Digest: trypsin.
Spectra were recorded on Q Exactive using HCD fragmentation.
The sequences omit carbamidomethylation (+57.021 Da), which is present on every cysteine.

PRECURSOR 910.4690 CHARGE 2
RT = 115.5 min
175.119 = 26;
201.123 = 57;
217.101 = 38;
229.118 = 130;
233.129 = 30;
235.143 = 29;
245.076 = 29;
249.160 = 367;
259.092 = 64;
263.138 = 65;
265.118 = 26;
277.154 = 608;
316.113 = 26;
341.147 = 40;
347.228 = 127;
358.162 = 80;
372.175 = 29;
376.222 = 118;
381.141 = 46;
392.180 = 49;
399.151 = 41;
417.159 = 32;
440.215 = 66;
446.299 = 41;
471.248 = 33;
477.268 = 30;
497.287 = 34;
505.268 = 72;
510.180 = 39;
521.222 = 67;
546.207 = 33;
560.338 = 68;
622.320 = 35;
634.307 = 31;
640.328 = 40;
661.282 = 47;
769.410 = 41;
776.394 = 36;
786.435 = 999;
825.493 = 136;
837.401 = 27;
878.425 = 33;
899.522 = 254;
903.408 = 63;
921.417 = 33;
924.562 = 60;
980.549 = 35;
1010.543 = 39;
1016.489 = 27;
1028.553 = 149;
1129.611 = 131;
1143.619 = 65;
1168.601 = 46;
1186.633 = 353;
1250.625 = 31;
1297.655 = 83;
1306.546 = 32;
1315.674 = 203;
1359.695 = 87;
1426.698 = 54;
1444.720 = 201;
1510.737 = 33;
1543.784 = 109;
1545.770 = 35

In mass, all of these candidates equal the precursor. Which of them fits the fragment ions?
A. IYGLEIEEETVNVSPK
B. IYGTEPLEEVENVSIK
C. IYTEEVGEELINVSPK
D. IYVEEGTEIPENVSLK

IYVEEGTEIPENVSLK, choice D.

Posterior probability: 99%
Peak identities:
m/z 347.23: y3 +SLK
m/z 446.30: y4 +V
m/z 560.34: y5 +N
m/z 786.44: y7 +PE
m/z 899.52: y8 +I
m/z 1028.55: y9 +E
m/z 1129.61: y10 +T
m/z 1186.63: y11 +G
m/z 1315.67: y12 +E
m/z 1444.72: y13 +E
m/z 1543.78: y14 +V
m/z 277.15: b2 +IY
m/z 376.22: b3 +V
m/z 505.27: b4 +E
m/z 634.31: b5 +E
m/z 921.42: b8 +GTE
m/z 769.41: y7-NH3
m/z 1010.54: y9-H2O
m/z 1168.60: y11-H2O
m/z 1297.66: y12-H2O
m/z 1426.70: y13-H2O
m/z 903.41: b8-H2O
m/z 1016.49: b9-H2O
m/z 249.16: a2
m/z 477.27: a4
m/z 201.12: SL internal
m/z 229.12: VE internal
m/z 235.14: YV-CO internal
m/z 259.09: EE internal
m/z 263.14: YV internal
m/z 316.11: EEG internal
m/z 341.15: PEN internal
m/z 358.16: VEE internal
m/z 392.18: YVE internal
m/z 417.16: EEGT internal
m/z 440.22: PENV internal
m/z 521.22: YVEE internal
m/z 640.33: PENVSL internal